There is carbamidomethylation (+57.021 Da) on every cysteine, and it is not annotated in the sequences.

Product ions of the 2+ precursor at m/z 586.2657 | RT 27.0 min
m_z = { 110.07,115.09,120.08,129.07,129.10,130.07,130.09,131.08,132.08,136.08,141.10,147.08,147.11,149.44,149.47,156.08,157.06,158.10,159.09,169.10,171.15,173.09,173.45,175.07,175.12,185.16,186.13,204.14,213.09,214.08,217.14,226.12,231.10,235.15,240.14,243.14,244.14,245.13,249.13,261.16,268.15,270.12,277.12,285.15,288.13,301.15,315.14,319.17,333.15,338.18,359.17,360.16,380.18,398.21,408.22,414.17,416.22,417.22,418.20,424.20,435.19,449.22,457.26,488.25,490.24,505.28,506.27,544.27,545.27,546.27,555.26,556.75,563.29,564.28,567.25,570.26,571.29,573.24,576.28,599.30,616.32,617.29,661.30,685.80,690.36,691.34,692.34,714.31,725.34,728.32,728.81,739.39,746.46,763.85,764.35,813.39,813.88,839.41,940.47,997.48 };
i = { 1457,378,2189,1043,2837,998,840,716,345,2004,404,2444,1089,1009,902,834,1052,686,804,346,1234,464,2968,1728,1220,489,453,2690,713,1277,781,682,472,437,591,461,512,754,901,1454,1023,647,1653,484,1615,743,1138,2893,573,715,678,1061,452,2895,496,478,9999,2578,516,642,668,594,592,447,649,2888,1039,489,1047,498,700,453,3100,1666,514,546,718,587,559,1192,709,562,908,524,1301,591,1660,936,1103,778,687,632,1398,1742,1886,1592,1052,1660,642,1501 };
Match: SSGTFEFPN[Deamidated]GK [very strong, 99%]
Modified residues: deamidation on N9; Molecular formula: C52H74N12O19; Monoisotopic mass: 1170.5193 Da; Precursor mass error: -2.1 ppm; Explained intensity: 38%; Cleavages seen: 8 of 10; Protein match: Fusobacterium outer membrane protein family (HMPREF0397_1154, D5RD69); Location: 225-235; Stretches of unproven order: G3-T4
Peaks accounted for: imm(F) 120.08 | y1-H2O 129.10 | y1-NH3 130.09 | a2 147.08 | y1 147.11 | b2-H2O 157.06 | b2 175.07 | y2-H2O 186.13 | y2 204.14 | b3-H2O 214.08 | y3-H2O 301.15 | y3 319.17 | b4 333.15 | int(FPN[Deamidated]) 360.16 | y4-H2O 398.21 | y4 416.22 | y9-H2O²⁺ 490.24 | y5-NH3 546.27 | y5 563.29 | y6 692.34 | y7 839.41 | y9 997.48

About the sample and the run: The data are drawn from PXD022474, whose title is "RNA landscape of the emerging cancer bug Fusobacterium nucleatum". The sample material stems from Fusobacterium nucleatum subsp. nucleatum ATCC 23726. The sample: strain: ATCC 23726. The peptides result from digestion with trypsin. Data were collected with HCD fragmentation on Orbitrap Fusion.